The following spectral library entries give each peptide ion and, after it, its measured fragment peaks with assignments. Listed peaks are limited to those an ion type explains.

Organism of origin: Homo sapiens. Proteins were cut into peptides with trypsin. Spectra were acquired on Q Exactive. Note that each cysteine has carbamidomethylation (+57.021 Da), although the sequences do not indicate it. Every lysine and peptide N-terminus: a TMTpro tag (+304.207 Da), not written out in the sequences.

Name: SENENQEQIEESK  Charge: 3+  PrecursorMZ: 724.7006
305.213	54	tag ion
386.165	60	int(QEQ)
392.244	79	b1
451.322	378	y1
503.275	24	b2-H2O
521.286	117	b2
538.350	661	y2
635.329	283	b3
649.379	64	y3-H2O
667.392	459	y3
736.375	60	a4
764.371	417	b4
778.422	138	y4-H2O
796.434	999	y4
878.413	333	b5
909.516	322	y5
1006.471	373	b6
1037.576	71	y6
1135.515	437	b7
1263.570	276	b8
Match confidence: high

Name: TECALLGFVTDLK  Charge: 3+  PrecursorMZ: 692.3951
564.404	254	y2
679.430	341	y3
695.338	111	b3
766.373	836	b4
780.478	740	y4
879.457	999	b5
992.544	351	b6
1049.562	442	b7
1083.631	148	y7
Match confidence: high

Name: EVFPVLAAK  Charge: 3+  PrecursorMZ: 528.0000
310.212	35	int(PVL)
434.257	65	b1
451.320	281	y1
505.335	13	a2
522.357	384	y2
533.324	252	b2
593.397	333	y3
652.398	53	a3
662.383	20	b3-H2O
680.393	999	b3
706.478	206	y4
777.447	50	b4
848.518	37	a5
876.514	523	b5
Match confidence: high

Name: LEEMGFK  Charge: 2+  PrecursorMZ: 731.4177
305.215	430	tag ion
390.302	305	a1
418.297	687	b1
451.319	999	y1
547.340	349	b2
598.388	225	y2
655.408	746	y3
676.383	946	b3
779.428	218	a4
786.448	455	y4
807.422	626	b4
864.445	261	b5
915.492	268	y5
1011.516	595	b6
1044.532	736	y6
Match confidence: high

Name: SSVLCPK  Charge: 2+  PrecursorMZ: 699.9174
392.245	180	b1
451.317	74	y1
479.278	82	b2
548.372	999	y2
578.344	217	b3
691.431	446	b4
708.402	301	y3
821.485	317	y4
851.459	594	b5
Match confidence: high

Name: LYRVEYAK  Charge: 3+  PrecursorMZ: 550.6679
418.295	395	b1
451.319	999	y1
522.358	544	y2
581.364	143	b2
685.418	617	y3
720.435	353	b3-NH3
819.501	266	b4-NH3
913.531	284	y5
948.543	378	b5-NH3
Match confidence: high